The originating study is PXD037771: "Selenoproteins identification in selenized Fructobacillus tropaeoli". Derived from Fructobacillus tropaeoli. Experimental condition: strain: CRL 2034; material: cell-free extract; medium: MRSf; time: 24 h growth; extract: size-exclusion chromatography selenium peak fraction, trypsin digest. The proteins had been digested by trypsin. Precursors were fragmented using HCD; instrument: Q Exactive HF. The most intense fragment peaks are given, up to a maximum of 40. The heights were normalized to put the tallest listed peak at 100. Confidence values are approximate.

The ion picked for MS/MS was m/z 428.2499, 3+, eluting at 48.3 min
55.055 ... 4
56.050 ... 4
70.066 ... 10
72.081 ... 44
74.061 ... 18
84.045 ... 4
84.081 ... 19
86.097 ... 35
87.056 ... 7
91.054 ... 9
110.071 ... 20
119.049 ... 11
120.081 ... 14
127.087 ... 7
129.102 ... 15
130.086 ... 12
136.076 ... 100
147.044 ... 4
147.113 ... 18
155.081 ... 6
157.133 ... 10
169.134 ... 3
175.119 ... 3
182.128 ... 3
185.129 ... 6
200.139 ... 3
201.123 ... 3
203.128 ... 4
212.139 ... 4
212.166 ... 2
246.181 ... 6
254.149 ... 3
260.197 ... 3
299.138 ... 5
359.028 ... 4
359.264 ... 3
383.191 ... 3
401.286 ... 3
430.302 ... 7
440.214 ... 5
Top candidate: GPVADVTNVALVK (high, 99%)
Mods: none
Monoisotopic mass: 1281.7293 Da
Mass error: -1.1 ppm
Matched intensity: 50%
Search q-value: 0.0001
Protein: Lipid II:glycine glycyltransferase (Peptidoglycan interpeptide bridge formation enzyme) (FmhB) (R53137_KAKDMLNK_00751, A0ABN9YS09)
Neutral mass: 1281.728 Da
Explained peaks: immonium P = 70.07 | immonium V = 72.08 | y1++ = 74.06 | immonium K-NH3 = 84.08 | immonium L/I = 86.10 | immonium N = 87.06 | a2 = 127.09 | y1-H2O = 129.10 | y1-NH3 = 130.09 | y1 = 147.11 | b2 = 155.08 | y2 = 246.18 | b3 = 254.15 | y3 = 359.26 | int. PVAD = 383.19 | y4 = 430.30 | b5 = 440.21